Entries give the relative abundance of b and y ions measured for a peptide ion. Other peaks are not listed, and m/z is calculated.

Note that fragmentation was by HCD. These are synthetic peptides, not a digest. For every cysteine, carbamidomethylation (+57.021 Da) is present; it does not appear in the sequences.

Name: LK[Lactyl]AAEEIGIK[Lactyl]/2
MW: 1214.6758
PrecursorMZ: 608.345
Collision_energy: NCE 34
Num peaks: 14
219.1339 1 y1
314.2074 65 b2
332.2180 3 y2
385.2445 3 b3
414.2291 1 b7(2+)
456.2816 1 b4
502.3235 1 y4
631.3661 1 y5
760.4087 4 y6
831.4458 12 y7
884.4724 8 b8
902.4829 100 y8
997.5565 1 b9
1102.5990 8 y9

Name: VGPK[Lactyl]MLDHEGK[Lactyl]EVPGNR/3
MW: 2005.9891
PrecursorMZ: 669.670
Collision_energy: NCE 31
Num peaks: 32
157.0972 40 b2
175.1190 16 y1
222.1217 4 y4(2+)
254.1499 3 b3
289.1619 1 y2
346.1833 2 y3
407.2124 1 b7(2+)
436.2352 4 y7(2+)
443.2361 100 y4
454.2660 3 b4
540.2631 3 b9(2+)
542.3045 46 y5
597.7968 12 y10(2+)
655.3102 29 y11(2+)
668.8319 3 b11(2+)
711.8522 4 y12(2+)
733.3532 11 b12(2+)
777.3725 44 y13(2+)
813.4175 3 b7
871.4632 8 y7
877.4305 8 y14(2+)
916.9460 2 b16(2+)
925.9569 12 y15(2+)
928.4847 25 y8
954.4677 11 y16(2+)
1057.5272 12 y9
1079.5190 3 b9
1136.5405 1 b10
1194.5862 5 y10
1309.6132 2 y11
1465.6991 1 b12
1553.7377 1 y13

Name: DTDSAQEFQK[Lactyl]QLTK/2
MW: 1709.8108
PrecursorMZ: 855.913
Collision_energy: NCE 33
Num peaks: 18
147.1128 43 y1
217.0819 62 b2
248.1605 58 y2
332.1089 32 b3
361.2445 46 y3
419.1409 33 b4
489.3031 52 y4
490.1780 16 b5
611.3273 6 y9(2+)
618.2366 11 b6
689.4192 71 y5
747.2792 14 b7
817.4778 42 y6
964.5462 100 y7
1093.5887 98 y8
1221.6473 58 y9
1292.6844 25 y10
1379.7166 12 y11

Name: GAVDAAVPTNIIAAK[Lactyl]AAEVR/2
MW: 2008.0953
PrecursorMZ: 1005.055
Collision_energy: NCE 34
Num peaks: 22
129.0659 2 b2
175.1190 4 y1
228.1343 6 b3
274.1874 7 y2
343.1612 6 b4
403.2299 1 y3
414.1983 7 b5
474.2671 2 y4
485.2354 20 b6
545.3042 3 y5
584.3038 2 b7
745.4203 2 y6
816.4574 5 y7
887.4945 7 y8
1000.5786 8 y9
1113.6626 3 y10
1227.7056 2 y11
1328.7533 2 y12
1425.8060 100 y13
1524.8744 8 y14
1595.9115 4 y15
1666.9486 1 y16